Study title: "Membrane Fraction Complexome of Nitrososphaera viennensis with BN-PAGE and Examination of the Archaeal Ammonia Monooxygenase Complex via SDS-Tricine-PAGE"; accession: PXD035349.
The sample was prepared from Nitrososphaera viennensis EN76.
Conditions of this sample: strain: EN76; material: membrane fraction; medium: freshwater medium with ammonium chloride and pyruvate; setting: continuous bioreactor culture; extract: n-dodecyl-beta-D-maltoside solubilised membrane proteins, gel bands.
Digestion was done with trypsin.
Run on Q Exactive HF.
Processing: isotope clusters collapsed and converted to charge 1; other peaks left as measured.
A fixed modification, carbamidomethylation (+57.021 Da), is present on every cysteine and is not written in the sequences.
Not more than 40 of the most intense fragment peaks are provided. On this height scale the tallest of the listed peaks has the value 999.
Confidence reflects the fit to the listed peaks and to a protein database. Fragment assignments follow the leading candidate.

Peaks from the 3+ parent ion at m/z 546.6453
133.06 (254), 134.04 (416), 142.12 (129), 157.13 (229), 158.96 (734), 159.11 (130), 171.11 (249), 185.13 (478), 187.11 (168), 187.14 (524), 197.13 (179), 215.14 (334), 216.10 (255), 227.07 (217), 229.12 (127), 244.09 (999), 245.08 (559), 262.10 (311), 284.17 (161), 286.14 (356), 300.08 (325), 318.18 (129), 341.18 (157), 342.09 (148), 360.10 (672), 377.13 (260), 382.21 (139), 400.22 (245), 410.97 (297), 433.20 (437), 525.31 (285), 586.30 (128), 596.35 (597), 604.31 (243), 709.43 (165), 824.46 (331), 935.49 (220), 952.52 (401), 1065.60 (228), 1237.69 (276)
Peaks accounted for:
* 284.17 = y2+ +HK
* 525.31 = y5+ +GAL
* 596.35 = y6+ +A
* 709.43 = y7+ +I
* 824.46 = y8+ +D
* 952.52 = y9+ +Q
* 1065.60 = y10+ +I
* 1237.69 = y12+ +AT
* 215.14 = b2+ +LT
* 935.49 = y9-NH3+
* 197.13 = b2-H2O+
* 187.14 = a2+
Proposed peptide: LTSVATIQDIAGALHK [near certain, 99%]
Mods: none
Formula: C72H124N20O23
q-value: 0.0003
Order taken from the database: L1-T2, S3-V4, A5-T6, G12-L14, H15-K16